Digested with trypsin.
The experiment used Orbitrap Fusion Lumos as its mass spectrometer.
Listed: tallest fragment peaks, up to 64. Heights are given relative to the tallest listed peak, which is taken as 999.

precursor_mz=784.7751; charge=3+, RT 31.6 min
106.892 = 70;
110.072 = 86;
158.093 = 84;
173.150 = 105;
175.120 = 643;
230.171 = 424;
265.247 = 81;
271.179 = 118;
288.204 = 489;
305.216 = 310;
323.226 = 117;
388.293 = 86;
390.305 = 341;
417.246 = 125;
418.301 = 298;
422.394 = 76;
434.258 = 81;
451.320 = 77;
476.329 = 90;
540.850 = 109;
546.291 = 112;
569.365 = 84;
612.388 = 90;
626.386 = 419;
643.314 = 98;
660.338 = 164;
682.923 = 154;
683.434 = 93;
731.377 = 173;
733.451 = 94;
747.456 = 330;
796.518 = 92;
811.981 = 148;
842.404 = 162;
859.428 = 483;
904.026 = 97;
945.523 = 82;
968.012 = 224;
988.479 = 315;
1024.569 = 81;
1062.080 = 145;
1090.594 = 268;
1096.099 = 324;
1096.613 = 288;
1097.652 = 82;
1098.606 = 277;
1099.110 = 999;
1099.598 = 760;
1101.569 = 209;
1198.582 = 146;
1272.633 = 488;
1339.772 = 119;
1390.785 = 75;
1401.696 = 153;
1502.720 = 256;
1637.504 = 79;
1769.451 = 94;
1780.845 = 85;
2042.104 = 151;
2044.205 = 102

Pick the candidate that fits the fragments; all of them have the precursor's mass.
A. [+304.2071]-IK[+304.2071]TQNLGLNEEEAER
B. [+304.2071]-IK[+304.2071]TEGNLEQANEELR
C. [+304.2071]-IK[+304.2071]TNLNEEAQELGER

B, peptide [+304.2071]-IK[+304.2071]TEGNLEQANEELR. b and y ions with a match: 5 for A, 20 for B and 6 for C.

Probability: 0.99
Labelled peaks:
  158.093 y1-NH3+
  175.120 y1+
  271.179 y2-NH3+
  288.204 y2+
  305.216 whole tag
  390.305 a1+
  417.246 y3+
  418.301 b1+
  476.329 b3++
  540.850 b4++
  546.291 y4+
  569.365 b5++
  626.386 b6++
  643.314 y5-NH3+
  660.338 y5+
  682.923 b7++
  731.377 y6+
  747.456 b8++
  842.404 y7-NH3+
  859.428 y7+
  904.026 b11++
  968.012 y14++
  988.479 y8+
  1024.569 b13-NH3++
  1101.569 y9+
  1198.582 y10-NH3+
  1272.633 y11+
  1401.696 y12+
  1502.720 y13+